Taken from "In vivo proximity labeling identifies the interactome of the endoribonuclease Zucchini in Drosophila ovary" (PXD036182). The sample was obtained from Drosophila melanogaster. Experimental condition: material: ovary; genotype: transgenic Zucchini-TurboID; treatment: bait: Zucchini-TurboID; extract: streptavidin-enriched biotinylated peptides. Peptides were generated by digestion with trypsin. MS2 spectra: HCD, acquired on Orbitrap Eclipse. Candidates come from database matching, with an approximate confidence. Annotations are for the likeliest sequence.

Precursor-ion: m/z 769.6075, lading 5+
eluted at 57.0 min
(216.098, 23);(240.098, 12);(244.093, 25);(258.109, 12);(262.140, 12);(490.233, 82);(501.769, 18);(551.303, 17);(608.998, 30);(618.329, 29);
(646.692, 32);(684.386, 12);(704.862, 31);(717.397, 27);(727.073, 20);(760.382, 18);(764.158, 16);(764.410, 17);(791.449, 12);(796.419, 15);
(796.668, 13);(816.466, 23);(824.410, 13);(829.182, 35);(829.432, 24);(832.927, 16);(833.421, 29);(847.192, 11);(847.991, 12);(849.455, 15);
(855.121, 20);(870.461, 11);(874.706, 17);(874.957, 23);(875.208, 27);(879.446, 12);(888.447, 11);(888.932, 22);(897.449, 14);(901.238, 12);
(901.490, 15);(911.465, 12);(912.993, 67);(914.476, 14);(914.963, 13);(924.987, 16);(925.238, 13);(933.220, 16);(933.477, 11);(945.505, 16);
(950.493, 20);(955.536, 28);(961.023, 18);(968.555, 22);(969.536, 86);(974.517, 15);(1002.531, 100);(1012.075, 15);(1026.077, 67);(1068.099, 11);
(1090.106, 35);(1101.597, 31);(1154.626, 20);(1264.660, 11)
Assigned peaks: y2 (262.140) | y4 (490.233) | y5 (618.329) | y6 (717.397) | y7 (816.466) | y8 (945.505) | y9 (1002.531) | y9²⁺ (501.769) | y10 (1101.597) | y10²⁺ (551.303) | y11 (1264.660) | y13²⁺ (704.862) | y15²⁺ (833.421) | y16²⁺ (897.449) | b2 (244.093) | b15²⁺ (912.993) | b15³⁺ (608.998) | b16²⁺ (969.536) | b16³⁺ (646.692) | b17²⁺ (1026.077) | b17³⁺ (684.386) | b18²⁺ (1090.106) | b18³⁺ (727.073) | b19²⁺ (1154.626) | y14-NH3²⁺ (760.382) | y15-H2O²⁺ (824.410) | y16-NH3²⁺ (888.932) | b16-NH3²⁺ (961.023) | a2 (216.098) | internal QE-H2O (240.098) | internal QE (258.109)
Interpretation: NELNAKVRMLREELQLLQEQGSYVGEVVKPMDK, very high
PTMs: none
Elemental formula: C166H279N47O53S2
Error: -0.3 ppm
Share of listed intensity explained: 64%
Backbone bonds with an ion: 16 of 32
Organism: Drosophila melanogaster
Measured neutral mass: 3843.001 Da